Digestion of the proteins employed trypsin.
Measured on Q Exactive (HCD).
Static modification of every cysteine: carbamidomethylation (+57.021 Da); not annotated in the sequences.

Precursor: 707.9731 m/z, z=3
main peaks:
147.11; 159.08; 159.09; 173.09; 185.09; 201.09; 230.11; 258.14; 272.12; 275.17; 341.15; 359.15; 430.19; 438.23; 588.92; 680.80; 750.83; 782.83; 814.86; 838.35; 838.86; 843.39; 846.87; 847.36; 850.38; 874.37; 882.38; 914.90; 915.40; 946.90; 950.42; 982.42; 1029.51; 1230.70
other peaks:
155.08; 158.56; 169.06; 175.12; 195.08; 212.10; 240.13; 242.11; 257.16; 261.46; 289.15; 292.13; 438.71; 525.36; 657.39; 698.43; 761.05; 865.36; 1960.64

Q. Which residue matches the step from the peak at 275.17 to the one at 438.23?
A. The spacing of 163.06 matches tyrosine (Y), whose residue mass is 163.06.

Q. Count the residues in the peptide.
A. Number of residues: 18.

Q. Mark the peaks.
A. {"147.11": "y1", "275.17": "y2", "438.23": "y3", "680.80": "y10^2", "782.83": "y12^2", "846.87": "y13^2", "882.38": "y14^2", "946.90": "y15^2", "982.42": "y16^2", "159.08": "b2", "230.11": "b3", "359.15": "b4", "430.19": "b5", "257.16": "y2-H2O", "258.14": "y2-NH3", "750.83": "y12-CH4SO^2", "814.86": "y13-CH4SO^2", "838.35": "y13-NH3^2", "850.38": "y14-CH4SO^2", "914.90": "y15-CH4SO^2", "950.42": "y16-CH4SO^2", "212.10": "b3-H2O", "341.15": "b4-H2O", "173.09": "AE-CO internal", "201.09": "AE internal", "272.12": "AAE internal", "292.13": "YQ internal", "847.36": "y13^2 M+1", "915.40": "y15-CH4SO^2 M+1"}

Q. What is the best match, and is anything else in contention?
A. SAAEAQGM[Oxidation]SREEYEEYQK (very high)

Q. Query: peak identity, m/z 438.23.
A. The signal at m/z 438.23 is annotated y3: the last 3 residues (YQK), charge 1+.

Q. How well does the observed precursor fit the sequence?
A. Theoretical m/z = 707.9725, thus error = +0.8 ppm.

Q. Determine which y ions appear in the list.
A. y1, y2, y3, y10, y12, y13, y14, y15 and y16.